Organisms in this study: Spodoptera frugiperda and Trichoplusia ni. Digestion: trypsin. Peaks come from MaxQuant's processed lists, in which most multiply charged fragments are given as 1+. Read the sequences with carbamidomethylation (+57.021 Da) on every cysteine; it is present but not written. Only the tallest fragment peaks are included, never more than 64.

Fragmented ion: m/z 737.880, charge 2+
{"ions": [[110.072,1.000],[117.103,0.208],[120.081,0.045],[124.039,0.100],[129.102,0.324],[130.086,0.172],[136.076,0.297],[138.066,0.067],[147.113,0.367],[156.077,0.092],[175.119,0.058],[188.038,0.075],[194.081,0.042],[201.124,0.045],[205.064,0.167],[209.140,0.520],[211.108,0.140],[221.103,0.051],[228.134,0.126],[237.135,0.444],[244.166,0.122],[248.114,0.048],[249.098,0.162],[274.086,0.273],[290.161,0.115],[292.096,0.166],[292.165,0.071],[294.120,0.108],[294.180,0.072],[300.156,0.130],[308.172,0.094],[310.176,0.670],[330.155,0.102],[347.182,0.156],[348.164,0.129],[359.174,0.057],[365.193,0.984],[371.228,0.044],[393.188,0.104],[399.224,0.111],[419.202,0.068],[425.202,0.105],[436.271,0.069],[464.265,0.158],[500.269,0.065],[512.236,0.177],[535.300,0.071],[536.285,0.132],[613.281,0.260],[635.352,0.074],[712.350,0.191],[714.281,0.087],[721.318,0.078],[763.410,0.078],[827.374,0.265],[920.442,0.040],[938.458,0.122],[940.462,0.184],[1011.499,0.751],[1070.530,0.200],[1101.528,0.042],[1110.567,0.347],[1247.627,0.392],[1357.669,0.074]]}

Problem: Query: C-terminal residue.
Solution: Lysine, written K.

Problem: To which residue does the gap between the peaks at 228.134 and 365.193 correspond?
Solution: It works out to 137.059, which fits histidine (H) (residue mass 137.059).

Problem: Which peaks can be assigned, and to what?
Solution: y1 +K 147.113, y2 +Y 310.176, y3 +D 425.202, y4 +S 512.236, y5 +T 613.281, y6 +V 712.350, y7 +D 827.374, y8 +L 940.462, y9 +A 1011.499, y10 +V 1110.567, y11 +H 1247.627, b2 +VQ 228.134, b3 +H 365.193, b4 +V 464.265, b5 +A 535.300, b7 +LD 763.410, y1-H2O 129.102, y1-NH3 130.086, y2-H2O 292.165, y12-H2O 1357.669, b2-NH3 211.108, b3-H2O 347.182, b3-NH3 348.164, internal VT 201.124, internal HV-CO 209.140, internal HV 237.135, internal ALD 300.156, internal HVA 308.172, internal VALD 399.224, imm. H 110.072, imm. Y 136.076

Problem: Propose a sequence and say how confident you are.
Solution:
1. VQHVALDVTSDYK (very high)